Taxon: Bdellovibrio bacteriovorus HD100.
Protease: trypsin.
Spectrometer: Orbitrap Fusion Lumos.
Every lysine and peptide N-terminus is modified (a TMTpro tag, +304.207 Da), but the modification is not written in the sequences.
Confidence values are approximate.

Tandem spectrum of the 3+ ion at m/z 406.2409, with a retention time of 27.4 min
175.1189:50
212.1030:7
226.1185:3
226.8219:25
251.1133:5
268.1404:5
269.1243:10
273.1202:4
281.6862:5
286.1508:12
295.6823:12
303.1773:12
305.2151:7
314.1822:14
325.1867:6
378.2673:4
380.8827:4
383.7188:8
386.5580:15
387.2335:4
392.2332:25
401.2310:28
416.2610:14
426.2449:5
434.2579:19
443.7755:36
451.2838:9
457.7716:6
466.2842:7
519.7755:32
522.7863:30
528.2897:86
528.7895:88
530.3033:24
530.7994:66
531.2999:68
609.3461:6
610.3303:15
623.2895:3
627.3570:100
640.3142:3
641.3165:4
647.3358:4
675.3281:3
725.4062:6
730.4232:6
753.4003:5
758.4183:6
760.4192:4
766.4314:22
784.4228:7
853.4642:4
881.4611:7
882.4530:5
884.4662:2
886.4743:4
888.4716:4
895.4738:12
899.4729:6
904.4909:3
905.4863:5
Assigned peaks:
mz,ion
175.1189,y1 +R
303.1773,y2 +Q
416.2610,y3 +I
530.3033,y4 +N
627.3570,y5 +P
314.1822,y5²⁺
392.2332,y6²⁺ +R
434.2579,b1 +E
295.6823,b2²⁺ +R
401.2310,b4²⁺ +PN
457.7716,b5²⁺ +I
286.1508,y2-NH3
610.3303,y5-NH3
766.4314,y6-NH3
383.7188,y6-NH3²⁺
784.4228,b4-NH3
325.1867,PNI internal
305.2151,whole tag
Possible identities:
- ERPNIQR (confident)
Elemental formula: C45[13C]7H90N16[15N]2O15; Theoretical neutral mass: 1215.7009 Da; Mass error: +0.0 ppm; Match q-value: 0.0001; Protein match: Uncharacterized protein (Bd0874, Q6MPI0); Organism: Bdellovibrio bacteriovorus; Precursor neutral mass: 1215.701 Da; Residues whose order the peaks leave open: none